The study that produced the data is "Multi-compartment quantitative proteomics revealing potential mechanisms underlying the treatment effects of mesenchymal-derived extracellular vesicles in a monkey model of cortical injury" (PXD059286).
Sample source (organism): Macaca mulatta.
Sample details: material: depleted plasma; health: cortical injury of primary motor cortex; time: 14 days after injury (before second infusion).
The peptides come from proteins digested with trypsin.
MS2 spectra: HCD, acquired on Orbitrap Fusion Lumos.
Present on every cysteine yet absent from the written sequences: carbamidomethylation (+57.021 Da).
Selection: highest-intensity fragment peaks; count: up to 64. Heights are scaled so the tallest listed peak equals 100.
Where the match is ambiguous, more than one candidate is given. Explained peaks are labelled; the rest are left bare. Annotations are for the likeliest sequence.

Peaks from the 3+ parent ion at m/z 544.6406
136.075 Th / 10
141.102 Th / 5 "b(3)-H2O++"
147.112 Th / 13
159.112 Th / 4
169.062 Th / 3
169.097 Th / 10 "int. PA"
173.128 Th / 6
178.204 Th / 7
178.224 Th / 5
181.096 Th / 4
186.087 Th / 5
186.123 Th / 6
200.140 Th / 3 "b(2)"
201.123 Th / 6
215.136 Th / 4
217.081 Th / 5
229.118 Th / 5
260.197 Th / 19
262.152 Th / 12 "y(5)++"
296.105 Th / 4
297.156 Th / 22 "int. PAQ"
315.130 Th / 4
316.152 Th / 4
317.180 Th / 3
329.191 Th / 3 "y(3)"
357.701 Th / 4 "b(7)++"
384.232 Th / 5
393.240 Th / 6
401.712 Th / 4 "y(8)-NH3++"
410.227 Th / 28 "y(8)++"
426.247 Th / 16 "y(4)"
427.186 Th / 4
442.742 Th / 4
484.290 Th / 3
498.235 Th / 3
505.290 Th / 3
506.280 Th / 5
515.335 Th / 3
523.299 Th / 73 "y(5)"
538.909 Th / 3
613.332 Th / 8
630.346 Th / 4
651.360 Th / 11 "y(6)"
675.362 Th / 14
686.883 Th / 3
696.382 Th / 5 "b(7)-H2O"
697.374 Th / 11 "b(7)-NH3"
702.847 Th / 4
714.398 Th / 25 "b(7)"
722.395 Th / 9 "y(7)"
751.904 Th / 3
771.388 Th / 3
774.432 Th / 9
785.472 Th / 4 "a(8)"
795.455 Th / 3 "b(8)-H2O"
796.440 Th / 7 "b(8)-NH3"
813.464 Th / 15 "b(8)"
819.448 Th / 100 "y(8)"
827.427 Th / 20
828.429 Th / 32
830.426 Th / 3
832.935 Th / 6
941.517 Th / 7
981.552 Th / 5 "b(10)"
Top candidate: AKVMLNGVPAQPPGPR, almost certain
Chemical formula: C72H122N22O19S; Precursor error: +1.4 ppm; Intensity explained: 58%; Cleavages seen: 8 of 15; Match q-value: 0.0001; Residues whose order the peaks leave open: A1-K2, V3-G7, G14-R16